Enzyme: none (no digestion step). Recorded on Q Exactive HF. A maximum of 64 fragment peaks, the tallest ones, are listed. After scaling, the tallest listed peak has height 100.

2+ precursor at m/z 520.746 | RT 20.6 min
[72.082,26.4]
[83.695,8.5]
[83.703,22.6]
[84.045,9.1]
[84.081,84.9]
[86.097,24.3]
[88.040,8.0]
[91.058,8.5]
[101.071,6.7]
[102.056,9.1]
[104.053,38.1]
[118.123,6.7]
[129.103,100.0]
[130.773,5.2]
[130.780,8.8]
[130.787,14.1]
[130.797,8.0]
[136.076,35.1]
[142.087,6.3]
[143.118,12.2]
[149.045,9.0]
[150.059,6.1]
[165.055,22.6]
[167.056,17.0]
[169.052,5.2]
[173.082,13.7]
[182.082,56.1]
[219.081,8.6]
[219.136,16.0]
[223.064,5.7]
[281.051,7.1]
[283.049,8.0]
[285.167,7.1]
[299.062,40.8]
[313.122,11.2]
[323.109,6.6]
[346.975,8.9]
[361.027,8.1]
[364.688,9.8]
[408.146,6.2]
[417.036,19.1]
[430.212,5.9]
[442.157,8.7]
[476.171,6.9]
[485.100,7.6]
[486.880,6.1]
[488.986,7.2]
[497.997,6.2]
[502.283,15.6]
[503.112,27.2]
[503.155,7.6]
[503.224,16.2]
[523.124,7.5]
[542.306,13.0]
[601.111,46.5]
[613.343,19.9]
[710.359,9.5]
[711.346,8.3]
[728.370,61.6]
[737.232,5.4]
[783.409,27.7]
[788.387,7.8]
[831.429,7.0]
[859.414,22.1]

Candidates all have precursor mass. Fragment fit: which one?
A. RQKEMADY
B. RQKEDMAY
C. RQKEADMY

Option C, RQKEADMY. Matched b and y fragment ions: 5 for A, 6 for B and 9 for C.

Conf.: 99%
Annotation: 182.082 -> y(1); 313.122 -> y(2); 285.167 -> b(2); 542.306 -> b(4); 613.343 -> b(5); 728.370 -> b(6); 364.688 -> b(6)++; 859.414 -> b(7); 430.212 -> b(7)++; 710.359 -> b(6)-H2O; 711.346 -> b(6)-NH3; 84.045 -> E-H2O immonium; 84.081 -> K-NH3 immonium; 88.040 -> D immonium; 101.071 -> Q immonium; 102.056 -> E immonium; 104.053 -> M immonium; 136.076 -> Y immonium